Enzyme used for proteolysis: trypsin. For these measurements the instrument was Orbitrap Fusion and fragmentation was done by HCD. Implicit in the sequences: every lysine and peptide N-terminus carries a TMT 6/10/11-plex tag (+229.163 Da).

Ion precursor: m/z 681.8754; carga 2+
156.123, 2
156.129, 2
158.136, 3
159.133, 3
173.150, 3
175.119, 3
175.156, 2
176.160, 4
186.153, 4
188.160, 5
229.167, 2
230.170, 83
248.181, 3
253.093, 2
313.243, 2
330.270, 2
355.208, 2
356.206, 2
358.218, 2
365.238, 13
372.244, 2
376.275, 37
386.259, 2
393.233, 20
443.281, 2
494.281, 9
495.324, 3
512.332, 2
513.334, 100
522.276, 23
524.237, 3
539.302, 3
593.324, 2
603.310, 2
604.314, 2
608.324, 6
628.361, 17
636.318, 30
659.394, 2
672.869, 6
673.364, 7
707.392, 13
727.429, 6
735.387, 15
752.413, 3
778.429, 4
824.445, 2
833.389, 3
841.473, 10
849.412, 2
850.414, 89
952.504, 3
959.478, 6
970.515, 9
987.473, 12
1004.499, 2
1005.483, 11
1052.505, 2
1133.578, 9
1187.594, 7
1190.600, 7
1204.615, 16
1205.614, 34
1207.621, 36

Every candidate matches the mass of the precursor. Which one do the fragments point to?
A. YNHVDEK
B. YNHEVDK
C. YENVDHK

Best fit: C

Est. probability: 99%
Assignments:
y2	513.334
b5	850.414
whole tag	230.170
y1	376.275
b3	636.318
b2	522.276
b1	393.233
y3	628.361
b4	735.387
a1	365.238
a4	707.392
b6	987.473
y5	841.473
y6	970.515
a2	494.281
parent-NH3++	673.364
parent-H2O++	672.869
y4	727.429
a3	608.324
a6	959.478
y2-H2O	495.324
b5-NH3	833.389
y6-H2O	952.504
y5-NH3	824.445
internal DH	253.093